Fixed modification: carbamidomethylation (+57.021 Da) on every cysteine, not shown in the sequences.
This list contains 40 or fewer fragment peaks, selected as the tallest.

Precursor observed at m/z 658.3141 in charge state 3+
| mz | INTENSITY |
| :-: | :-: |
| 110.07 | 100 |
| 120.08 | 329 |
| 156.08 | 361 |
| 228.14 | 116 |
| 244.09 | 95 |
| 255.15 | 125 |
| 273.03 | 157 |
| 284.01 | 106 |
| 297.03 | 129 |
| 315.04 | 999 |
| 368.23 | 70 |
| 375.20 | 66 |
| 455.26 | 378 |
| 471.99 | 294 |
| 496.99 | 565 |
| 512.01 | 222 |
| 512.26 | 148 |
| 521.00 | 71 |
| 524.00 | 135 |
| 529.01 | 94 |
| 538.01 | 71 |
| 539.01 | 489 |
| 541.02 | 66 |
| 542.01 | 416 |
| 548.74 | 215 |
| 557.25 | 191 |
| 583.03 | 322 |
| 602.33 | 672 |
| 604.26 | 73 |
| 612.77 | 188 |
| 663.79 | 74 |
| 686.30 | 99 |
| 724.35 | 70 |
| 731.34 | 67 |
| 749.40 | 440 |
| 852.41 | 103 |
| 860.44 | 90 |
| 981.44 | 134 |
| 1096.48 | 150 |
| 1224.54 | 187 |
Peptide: LNFHPDQEDQFFSLVH
Certainty: 99%
PTMs: none | Formula: C91H125N23O27 | Calculated monoisotopic mass: 1971.9115 Da | Precursor mass error: +4.5 ppm | Intensity explained: 49% | Bonds covered: 13 of 15 | Protein: FAST kinase domain-containing protein 4 (TBRG4, Q969Z0) | Taxon: Homo sapiens | Neutral mass: 1971.920 Da | Residues whose order the peaks leave open: L1-N2, P5-D6
Identified fragments: 110.07 immonium H; 120.08 immonium F; 156.08 y1; 228.14 b2; 244.09 DQ internal; 255.15 y2; 368.23 y3; 375.20 b3; 455.26 y4; 512.26 b4; 548.74 b9^2; 602.33 y5; 604.26 b10-NH3^2; 612.77 b10^2; 686.30 b11^2; 724.35 b6; 731.34 y12^2; 749.40 y6; 852.41 b7; 860.44 y7-NH3; 981.44 b8; 1096.48 b9; 1224.54 b10

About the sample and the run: The sample comes from Homo sapiens. Fragmented by HCD.